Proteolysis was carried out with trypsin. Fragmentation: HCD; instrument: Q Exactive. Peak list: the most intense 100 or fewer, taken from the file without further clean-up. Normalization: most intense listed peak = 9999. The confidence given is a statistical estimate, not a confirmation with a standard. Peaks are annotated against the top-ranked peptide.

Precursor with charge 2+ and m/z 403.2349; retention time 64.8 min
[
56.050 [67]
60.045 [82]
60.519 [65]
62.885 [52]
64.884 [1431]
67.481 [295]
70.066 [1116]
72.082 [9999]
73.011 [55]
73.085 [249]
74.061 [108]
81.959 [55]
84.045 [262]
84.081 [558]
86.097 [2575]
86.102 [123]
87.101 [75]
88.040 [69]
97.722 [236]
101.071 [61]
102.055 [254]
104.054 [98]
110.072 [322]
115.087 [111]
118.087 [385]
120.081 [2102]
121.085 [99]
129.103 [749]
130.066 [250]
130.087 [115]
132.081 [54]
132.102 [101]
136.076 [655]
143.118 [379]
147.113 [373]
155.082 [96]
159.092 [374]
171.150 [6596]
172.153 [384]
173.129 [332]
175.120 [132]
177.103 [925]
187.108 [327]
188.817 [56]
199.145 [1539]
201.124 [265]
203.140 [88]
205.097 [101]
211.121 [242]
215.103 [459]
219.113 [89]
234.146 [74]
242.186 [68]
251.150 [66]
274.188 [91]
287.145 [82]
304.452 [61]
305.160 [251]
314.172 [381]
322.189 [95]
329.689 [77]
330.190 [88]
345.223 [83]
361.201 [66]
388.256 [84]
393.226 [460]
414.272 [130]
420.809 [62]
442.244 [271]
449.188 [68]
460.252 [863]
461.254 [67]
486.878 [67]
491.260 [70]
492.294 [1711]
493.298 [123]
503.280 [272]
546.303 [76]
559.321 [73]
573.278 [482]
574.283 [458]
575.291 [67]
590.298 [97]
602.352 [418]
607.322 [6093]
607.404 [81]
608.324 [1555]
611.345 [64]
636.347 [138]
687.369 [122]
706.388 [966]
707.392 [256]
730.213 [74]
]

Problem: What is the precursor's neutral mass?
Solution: The neutral mass is 804.455 Da, from (m/z − 1.00728) × 2.

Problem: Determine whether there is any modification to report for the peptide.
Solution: No, none to report.

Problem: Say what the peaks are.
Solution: 175.120 is y1, 274.188 is y2, 460.252 is y4, 607.322 is y5, 706.388 is y6, 199.145 is b2, 442.244 is y4-H2O, 590.298 is y5-NH3, 171.150 is a2, 72.082 is immonium V, 84.045 is immonium E-H2O, 102.055 is immonium E, 120.081 is immonium F, 73.085 is immonium V isotope, 121.085 is immonium F isotope, 172.153 is a2 isotope, 461.254 is y4 isotope, 608.324 is y5 isotope, 707.392 is y6 isotope

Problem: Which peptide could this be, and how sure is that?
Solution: VVFEGVR
Certainty: strong
Not ruled out: none found

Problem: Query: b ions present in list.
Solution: b2.